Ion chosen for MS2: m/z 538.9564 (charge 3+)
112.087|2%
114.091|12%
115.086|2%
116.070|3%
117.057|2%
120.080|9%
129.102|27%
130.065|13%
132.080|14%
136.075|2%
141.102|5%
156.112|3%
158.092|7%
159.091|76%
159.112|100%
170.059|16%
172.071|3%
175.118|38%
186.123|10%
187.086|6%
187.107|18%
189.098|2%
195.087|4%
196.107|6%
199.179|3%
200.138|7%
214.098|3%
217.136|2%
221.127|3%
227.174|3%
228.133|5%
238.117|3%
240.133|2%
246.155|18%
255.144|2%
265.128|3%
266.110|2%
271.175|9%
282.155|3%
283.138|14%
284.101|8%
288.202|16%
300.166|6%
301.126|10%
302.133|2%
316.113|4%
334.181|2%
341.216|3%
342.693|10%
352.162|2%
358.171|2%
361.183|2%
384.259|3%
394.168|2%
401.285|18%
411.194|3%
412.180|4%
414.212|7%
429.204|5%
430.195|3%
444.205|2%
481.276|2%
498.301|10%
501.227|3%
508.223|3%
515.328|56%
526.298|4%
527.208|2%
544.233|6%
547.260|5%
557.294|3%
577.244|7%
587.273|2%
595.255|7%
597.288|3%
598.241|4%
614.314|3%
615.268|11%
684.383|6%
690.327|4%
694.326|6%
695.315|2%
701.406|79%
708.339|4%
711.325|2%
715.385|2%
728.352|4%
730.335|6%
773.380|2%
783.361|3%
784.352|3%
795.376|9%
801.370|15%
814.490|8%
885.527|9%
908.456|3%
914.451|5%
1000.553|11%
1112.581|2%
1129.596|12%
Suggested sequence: SVNGKEDAIWNLLR
Match probability: 99%
Mods: none | Chemical formula: C71H115N21O22 | Calculated monoisotopic mass: 1613.8526 Da | Intensity explained: 67% | Bond coverage: 11 of 13 | Protein match: Lactotransferrin (LTF, P02788) | Location: 278-291 | Taxon: Homo sapiens | Precursor neutral mass: 1613.847 Da
Peak assignments:
- 112.09: imm R-17
- 158.09: y1-17
- 159.09: imm W
- 159.11: a2
- 172.07: int(NG)
- 175.12: y1
- 186.12: int(GK)
- 187.11: b2
- 199.18: int(LL-28)
- 200.14: int(NL-28)
- 227.17: int(LL)
- 228.13: int(NL)
- 271.18: y2-17
- 283.14: b3-18
- 288.20: y2
- 300.17: int(NGK)
- 301.13: int(WN)
- 316.11: int(EDA)
- 341.22: int(NLL)
- 342.69: y5-17^2+
- 358.17: b4
- 384.26: y3-17
- 401.29: y3
- 414.21: int(IWN)
- 429.20: int(NGKE)
- 430.20: int(GKED)
- 444.21: int(KEDA)
- 498.30: y4-17
- 515.33: y4
- 684.38: y5-17
- 701.41: y5
- 730.34: b7
- 773.38: a8
- 783.36: b8-18
- 801.37: b8
- 814.49: y6
- 885.53: y7
- 914.45: b9
- 1000.55: y8
- 1129.60: y9
Another precursor seems to contribute: GHGAGGASILTFWDAR, charge 3, m/z 539.27; its peaks: b2 195.09, y2 246.16, y3 361.18, b7 508.22, y4 547.26, b8 595.26, y5 694.33, b9 708.34, y6 795.38, y7 908.46

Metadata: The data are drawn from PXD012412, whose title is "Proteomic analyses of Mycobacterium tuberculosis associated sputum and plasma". Species listed for the study: Mycobacterium tuberculosis and Homo sapiens. Sample conditions: extract: FASP tryptic digest. Enzyme: trypsin. For these measurements the instrument was Q Exactive and fragmentation was done by HCD.